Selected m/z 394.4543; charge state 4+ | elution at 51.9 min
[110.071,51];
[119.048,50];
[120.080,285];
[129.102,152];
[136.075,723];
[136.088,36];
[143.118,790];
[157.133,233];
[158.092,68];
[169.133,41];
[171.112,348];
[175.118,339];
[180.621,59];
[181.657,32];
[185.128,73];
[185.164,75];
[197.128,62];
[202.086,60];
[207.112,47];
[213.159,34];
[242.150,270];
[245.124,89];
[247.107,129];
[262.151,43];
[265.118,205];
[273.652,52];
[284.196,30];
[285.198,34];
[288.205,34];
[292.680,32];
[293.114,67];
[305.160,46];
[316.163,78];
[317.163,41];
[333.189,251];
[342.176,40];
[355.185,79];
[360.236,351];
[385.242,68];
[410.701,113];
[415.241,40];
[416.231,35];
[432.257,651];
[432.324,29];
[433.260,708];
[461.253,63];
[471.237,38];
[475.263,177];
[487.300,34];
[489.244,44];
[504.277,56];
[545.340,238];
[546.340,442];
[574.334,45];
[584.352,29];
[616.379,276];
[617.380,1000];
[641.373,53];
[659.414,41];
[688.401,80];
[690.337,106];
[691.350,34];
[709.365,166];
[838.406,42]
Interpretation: LKGAGFYEYADGKR 99%
Chemical formula: C72H107N19O21; Mass error: -0.5 ppm; Intensity explained: 30%; Backbone bonds with an ion: 7 of 13; Protein match: Probable fatty oxidation protein FadB (fadB, O53872); Order not shown by the fragments: L1-F6, G12-K13
Fragment ions: 175.118 [y1], 360.236 [y3], 180.621 [y3++], 475.263 [y4], 273.652 [y5++], 709.365 [y6], 355.185 [y6++], 838.406 [y7], 574.334 [b6], 158.092 [y1-NH3], 691.350 [y6-H2O], 410.701 [y7-H2O++], 546.340 [a6], 120.080 [imm F], 136.075 [imm Y]
Probable co-eluting peptide: GLAIVASR, charge 2, m/z 393.75; its peaks: 171.112 [b2], 242.150 [b3], 262.151 [y2], 333.189 [y3], 432.257 [y4], 545.340 [y5], 616.379 [y6]

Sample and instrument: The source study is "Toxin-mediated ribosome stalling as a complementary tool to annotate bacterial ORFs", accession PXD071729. Taxon: Mycobacterium tuberculosis H37Rv. Proteolysis was carried out with trypsin. Measured on Orbitrap Eclipse.